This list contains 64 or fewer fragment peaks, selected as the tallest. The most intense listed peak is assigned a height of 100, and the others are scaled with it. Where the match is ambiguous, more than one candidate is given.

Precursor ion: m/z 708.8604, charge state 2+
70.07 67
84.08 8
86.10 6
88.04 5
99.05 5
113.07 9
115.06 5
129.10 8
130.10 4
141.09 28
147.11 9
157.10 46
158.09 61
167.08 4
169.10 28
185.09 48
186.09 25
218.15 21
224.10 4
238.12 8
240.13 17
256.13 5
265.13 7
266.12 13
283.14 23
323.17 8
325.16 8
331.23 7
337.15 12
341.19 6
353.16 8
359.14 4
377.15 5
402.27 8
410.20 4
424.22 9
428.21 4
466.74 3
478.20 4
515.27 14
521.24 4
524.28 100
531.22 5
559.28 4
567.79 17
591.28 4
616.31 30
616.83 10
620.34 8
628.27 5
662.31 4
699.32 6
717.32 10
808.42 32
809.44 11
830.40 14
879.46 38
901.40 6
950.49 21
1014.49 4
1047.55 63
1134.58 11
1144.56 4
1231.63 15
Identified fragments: 147.11 y1, 218.15 y2, 331.23 y3, 402.27 y4, 620.34 y6, 808.42 y8, 879.46 y9, 950.49 y10, 1047.55 y11, 524.28 y11 2+, 1134.58 y12, 567.79 y12 2+, 1231.63 y13, 616.31 y13 2+, 186.09 b2, 283.14 b3, 129.10 y1-H2O, 466.74 y10-H2O 2+, 515.27 y11-H2O 2+, 559.28 y12-NH3 2+, 265.13 b3-H2O, 266.12 b3-NH3, 521.24 b6-NH3, 591.28 b7-H2O, 158.09 a2, 157.10 int PS-CO, 167.08 int PS-H2O, 169.10 int AP, 185.09 int PS, 238.12 int APS-H2O, 240.13 int PAA, 256.13 int APS, 341.19 int PAAT, 377.15 int SSMA, 424.22 int PSPAA, 428.21 int PAATS, 70.07 Imm-P, 84.08 Imm-K-NH3, 86.10 Imm-L/I, 616.83 y13 2+ 13C, 809.44 y8 13C
Match: NAPSPAATSSMAIAK (high)
Modifications: none
Calculated monoisotopic mass: 1415.7079 Da
Error: -1.1 ppm
Matched intensity: 83%
Backbone bonds with an ion: 11 of 14
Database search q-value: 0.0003
Source protein: L-2-hydroxyglutarate dehydrogenase, mitochondrial (410999, A0A7M7GZX1)
Location: 428-442
Organism: Apis mellifera
Neutral mass: 1415.706 Da
Residues whose order the peaks leave open: N1-A2, T8-S9, S10-M11

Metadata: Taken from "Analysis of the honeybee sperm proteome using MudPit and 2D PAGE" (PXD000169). Origin (species): Apis mellifera. The study catalogues the proteins of honeybee sperm. Sperm was separated from seminal fluid of pooled ejaculates from sexually mature males and analysed by 2D PAGE with LC-MS of spots and by gel-free MudPIT. Sample details: material: sperm; time: adult male, 2-3 weeks after emergence; method: MudPIT, strong cation exchange then C18, Agilent QTOF. Peptides were generated by digestion with trypsin.